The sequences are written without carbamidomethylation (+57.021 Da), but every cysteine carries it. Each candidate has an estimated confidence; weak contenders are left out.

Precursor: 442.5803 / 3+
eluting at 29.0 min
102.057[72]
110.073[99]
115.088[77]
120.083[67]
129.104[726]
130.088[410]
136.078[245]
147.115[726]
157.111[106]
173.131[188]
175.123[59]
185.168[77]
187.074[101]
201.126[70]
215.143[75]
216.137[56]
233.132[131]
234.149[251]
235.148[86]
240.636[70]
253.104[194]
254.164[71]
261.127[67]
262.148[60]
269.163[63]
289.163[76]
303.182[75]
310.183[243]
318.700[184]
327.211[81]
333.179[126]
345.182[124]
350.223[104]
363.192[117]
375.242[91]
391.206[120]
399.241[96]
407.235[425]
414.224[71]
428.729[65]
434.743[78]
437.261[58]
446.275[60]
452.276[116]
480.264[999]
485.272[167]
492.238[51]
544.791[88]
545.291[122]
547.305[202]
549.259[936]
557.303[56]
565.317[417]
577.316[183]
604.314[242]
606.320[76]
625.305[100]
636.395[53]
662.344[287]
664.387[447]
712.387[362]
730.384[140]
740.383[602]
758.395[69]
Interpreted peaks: 147.12 -> y1, 234.15 -> y2, 363.19 -> y3, 492.24 -> y4, 549.26 -> y5, 662.34 -> y6, 350.22 -> b3, 437.26 -> b4, 565.32 -> b5, 664.39 -> b6, 129.10 -> y1-H2O, 130.09 -> y1-NH3, 216.14 -> y2-H2O, 345.18 -> y3-H2O, 547.31 -> b5-H2O, 185.17 -> a2, 636.40 -> a6, 102.06 -> immonium E, 110.07 -> immonium H
Candidates:
  VIHSQVIGEESK (confident)
PTMs: none
Formula: C57H96N16O20
Monoisotopic mass: 1324.6987 Da
Protein: Porphobilinogen deaminase (hemC, A0A1D2LKC4)
Taxon: Brochothrix thermosphacta
Stretches of unproven order: V1-H3

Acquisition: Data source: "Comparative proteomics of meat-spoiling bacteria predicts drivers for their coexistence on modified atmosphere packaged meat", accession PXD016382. Digested with trypsin. The peptide ions were fragmented by HCD; the mass spectrometer was Q Exactive HF-X.